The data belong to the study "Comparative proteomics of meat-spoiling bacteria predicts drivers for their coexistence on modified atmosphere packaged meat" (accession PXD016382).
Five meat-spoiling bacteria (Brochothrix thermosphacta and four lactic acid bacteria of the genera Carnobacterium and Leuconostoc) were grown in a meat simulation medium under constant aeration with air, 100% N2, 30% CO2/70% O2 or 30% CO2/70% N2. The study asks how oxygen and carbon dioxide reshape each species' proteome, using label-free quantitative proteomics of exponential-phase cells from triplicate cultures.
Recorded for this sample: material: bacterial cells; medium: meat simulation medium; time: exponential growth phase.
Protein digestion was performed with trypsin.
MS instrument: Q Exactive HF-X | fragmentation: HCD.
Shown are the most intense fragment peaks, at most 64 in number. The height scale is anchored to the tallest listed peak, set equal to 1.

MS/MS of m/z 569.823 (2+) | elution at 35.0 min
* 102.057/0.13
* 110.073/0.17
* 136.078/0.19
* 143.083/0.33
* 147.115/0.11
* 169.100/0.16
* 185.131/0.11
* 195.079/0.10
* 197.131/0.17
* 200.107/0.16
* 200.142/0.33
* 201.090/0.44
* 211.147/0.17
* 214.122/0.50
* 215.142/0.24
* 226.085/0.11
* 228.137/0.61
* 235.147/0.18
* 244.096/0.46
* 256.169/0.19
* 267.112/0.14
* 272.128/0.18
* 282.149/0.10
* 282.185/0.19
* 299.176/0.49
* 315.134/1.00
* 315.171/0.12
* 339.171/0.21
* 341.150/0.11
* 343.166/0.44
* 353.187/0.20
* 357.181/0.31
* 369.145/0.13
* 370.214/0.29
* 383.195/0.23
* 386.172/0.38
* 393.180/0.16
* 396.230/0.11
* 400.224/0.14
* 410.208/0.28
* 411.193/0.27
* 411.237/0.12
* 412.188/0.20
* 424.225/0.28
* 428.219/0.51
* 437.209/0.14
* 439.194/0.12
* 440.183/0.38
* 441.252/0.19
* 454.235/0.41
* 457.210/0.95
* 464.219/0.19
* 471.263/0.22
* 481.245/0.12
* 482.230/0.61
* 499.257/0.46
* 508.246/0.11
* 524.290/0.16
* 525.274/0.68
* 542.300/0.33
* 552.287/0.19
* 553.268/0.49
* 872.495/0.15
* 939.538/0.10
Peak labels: 147.115 is y1 +K, 939.538 is y8, 200.107 is b2 +AQ, 315.134 is b3 +D, 428.219 is b4 +L, 410.208 is b4-H2O, 411.193 is b4-NH3, 400.224 is a4, 110.073 is immonium H
Proposed sequence: AQDLVHNLTK
P(correct): 90%
Molecular formula: C49H83N15O16
Monoisotopic mass: 1137.6142 Da
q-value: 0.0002
Precursor neutral mass: 1137.631 Da
Stretches of unproven order: A1-Q2, V5-T9